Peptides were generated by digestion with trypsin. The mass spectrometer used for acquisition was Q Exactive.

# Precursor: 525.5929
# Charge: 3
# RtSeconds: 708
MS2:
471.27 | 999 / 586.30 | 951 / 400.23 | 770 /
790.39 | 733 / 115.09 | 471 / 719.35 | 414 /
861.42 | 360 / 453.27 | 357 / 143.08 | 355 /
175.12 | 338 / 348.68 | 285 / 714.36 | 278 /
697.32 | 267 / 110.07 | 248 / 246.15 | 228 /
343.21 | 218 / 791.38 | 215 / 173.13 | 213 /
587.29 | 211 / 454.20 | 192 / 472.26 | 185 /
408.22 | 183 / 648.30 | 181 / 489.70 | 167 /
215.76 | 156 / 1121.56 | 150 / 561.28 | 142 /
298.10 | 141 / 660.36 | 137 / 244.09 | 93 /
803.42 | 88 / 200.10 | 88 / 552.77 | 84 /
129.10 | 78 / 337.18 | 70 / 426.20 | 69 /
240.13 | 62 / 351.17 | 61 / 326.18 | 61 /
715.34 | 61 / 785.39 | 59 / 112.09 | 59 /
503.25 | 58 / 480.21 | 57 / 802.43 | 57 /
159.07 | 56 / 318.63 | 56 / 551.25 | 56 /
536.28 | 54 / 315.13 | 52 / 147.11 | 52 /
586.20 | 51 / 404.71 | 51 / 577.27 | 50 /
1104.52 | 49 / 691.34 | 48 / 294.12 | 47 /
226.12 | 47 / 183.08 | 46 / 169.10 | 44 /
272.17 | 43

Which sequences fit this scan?
1. AASSHPPAAAQDAGPAR - firm, 99%

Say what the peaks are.
immonium H (110.07), immonium R-17 (112.09), a_2 (115.09), b_2 (143.08), AS internal (159.07), PA internal (169.10), y_1 (175.12), AQ internal (200.10), QD internal (244.09), y_2 (246.15), y_3-17 (326.18), y_3 (343.21), y_7-18^2 (348.68), b_8-18^2 (351.17), y_4 (400.23), b_5 (454.20), y_5 (471.27), PPAAAQ internal (536.28), b_6 (551.25), b_12^2 (552.77), y_12^2 (561.28), y_6 (586.30), b_7 (648.30), y_7-17 (697.32), y_7 (714.36), b_8 (719.35), y_8 (785.39), b_9 (790.39), b_10 (861.42), b_12 (1104.52), y_12 (1121.56)

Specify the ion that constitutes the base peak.
That peak, m/z 471.27, is y_5: the last 5 residues (AGPAR), charge 1+.